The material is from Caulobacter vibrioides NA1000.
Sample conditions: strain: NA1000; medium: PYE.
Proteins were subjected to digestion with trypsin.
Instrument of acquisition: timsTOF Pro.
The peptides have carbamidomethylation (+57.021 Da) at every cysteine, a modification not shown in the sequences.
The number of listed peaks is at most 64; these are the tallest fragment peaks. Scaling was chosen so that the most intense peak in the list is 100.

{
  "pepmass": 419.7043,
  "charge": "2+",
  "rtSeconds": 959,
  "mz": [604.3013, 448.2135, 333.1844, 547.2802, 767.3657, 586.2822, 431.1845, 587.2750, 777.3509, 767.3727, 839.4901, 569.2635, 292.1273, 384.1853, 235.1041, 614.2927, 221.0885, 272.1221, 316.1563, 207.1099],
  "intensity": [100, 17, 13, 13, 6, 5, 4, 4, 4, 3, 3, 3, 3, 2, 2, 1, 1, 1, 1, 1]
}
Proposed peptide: AYGVDSAR [very strong, 99%]
Mods: none | Calculated mass: 837.3981 Da | Matched intensity: 90% | Bonds covered: 5 of 7 | Cleavage: one end was not made by the enzyme | Order taken from the database: S6-R8
What each peak is: 333.1844 y3, 448.2135 y4, 547.2802 y5, 604.3013 y6, 767.3657 y7, 384.1853 y7^2, 235.1041 b2, 292.1273 b3, 316.1563 y3-NH3, 431.1845 y4-NH3, 587.2750 y6-NH3, 207.1099 a2, 221.0885 int(YG), 272.1221 int(GVD)